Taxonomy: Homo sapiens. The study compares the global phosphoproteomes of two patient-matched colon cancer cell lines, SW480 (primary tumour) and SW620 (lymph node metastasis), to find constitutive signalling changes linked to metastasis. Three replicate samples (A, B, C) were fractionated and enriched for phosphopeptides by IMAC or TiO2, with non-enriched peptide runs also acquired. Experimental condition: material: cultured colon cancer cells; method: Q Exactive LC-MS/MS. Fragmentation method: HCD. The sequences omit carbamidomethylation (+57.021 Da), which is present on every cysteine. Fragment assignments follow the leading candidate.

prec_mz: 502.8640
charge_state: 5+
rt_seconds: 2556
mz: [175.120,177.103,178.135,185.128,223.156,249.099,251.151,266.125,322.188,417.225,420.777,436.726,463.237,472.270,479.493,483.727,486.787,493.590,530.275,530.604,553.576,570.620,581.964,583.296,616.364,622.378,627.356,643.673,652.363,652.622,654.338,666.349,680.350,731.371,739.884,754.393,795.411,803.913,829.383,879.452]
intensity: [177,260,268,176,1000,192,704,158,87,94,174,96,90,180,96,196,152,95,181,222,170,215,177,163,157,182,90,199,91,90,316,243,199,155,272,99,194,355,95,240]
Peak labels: y1 +R at 175.120, y5 at 622.378, y8^2 +HGR at 486.787, y11^2 +CAQ at 666.349, y12^2 +F at 739.884, y12^3 at 493.590, y13^2 +Q at 803.913, y14^3 +H at 581.964, b2 +HI at 251.151, b5 +GFQ at 583.296, b6 +A at 654.338, y12-17^2 at 731.371, a2 at 223.156, internal-AL at 185.128, internal-HQ at 266.125, internal-ALH at 322.188
Possible peptides: {"HIGFQALHQFCAQHGRPPRPR": 0.99}
Cleavages seen: 10 of 20
Protein: Ubiquitin-like modifier-activating enzyme 1 (UBA1, P22314)
Protein's organism: Homo sapiens
Observed mass: 2509.284 Da
Order not fixed by the main ion series: H1-I2, G3-Q5, C11-Q13, H14-R16, P17-P20